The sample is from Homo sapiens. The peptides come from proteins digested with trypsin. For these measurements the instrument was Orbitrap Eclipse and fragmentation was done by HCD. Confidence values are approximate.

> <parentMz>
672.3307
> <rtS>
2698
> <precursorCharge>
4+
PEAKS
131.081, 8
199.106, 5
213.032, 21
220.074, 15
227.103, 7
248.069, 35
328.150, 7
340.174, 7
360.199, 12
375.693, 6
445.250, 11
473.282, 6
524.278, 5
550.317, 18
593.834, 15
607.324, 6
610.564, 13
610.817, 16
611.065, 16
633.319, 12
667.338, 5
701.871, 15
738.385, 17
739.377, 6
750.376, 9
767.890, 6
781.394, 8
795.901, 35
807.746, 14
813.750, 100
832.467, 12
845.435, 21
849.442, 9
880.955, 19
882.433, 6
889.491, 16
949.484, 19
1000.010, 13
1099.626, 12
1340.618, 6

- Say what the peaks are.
  y5+ at 607.324, y7+ +PK at 832.467, y8+ +G at 889.491, y8++ at 445.250, y10+ +PI at 1099.626, y10++ at 550.317, y11++ +S at 593.834, y13++ +SE at 701.871, y15++ +GM at 795.901, y16++ +V at 845.435, y17++ +A at 880.955, y18++ +H at 949.484, y18+++ at 633.319, y19++ +T at 1000.010, y21+++ +TL at 738.385, y22+++ +E at 781.394, y23+++ +P at 813.750, y23++++ at 610.564, b2+ +SC(+57.02) at 248.069, a2+ at 220.074, internal-PE-CO at 199.106, internal-PE at 227.103, internal-PET at 328.150, y23++++ isotope at 610.817, y23++++ 2nd isotope at 611.065

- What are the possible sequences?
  {"SC(+57.02)PETLTHAVGMSESPIGPKSTMLR": 0.99}